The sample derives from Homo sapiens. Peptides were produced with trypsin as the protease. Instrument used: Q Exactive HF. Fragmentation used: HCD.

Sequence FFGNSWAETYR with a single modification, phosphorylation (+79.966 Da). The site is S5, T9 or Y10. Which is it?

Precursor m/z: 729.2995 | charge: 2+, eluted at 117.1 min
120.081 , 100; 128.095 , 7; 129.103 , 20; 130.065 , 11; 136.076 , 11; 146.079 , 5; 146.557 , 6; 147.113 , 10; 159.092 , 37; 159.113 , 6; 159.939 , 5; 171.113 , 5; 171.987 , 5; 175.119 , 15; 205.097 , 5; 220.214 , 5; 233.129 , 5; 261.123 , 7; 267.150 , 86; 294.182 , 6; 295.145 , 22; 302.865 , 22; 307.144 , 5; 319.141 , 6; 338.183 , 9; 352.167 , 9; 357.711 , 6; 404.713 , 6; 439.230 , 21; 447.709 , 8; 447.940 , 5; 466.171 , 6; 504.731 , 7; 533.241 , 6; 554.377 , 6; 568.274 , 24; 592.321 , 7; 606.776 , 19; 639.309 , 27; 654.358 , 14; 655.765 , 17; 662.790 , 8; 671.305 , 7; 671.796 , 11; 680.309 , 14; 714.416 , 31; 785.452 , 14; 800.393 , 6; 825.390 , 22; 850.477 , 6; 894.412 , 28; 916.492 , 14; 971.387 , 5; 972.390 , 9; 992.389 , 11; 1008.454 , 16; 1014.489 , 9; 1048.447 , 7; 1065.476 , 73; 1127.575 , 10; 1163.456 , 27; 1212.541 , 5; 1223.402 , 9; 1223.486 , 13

The modification resides on S5; written in full, FFGNS(ph)WAETYR. Supporting ion data: y4 at 568.274, y5 at 639.309 and y6 at 825.390. Fit: S5, not T9. Looking at y4 at 568.274, y5 at 639.309 and y6 at 825.390, the match is with S5, not with Y10.

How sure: secure
Fragment annotation:
120.081,imm. F
136.076,imm. Y
159.092,imm. W
175.119,y1
205.097,internal-FG
267.150,a2
295.145,b2
319.141,internal-FGN
338.183,y2
352.167,b3
439.230,y3
447.709,y7-H3PO4++
504.731,y8-H3PO4++
533.241,y9-H3PO4++
568.274,y4
606.776,y10-H3PO4++
639.309,y5
655.765,y10++
680.309,precursor-H3PO4++
825.390,y6
894.412,y7-H3PO4
992.389,y7
1008.454,y8-H3PO4
1065.476,y9-H3PO4
1163.456,y9
1212.541,y10-H3PO4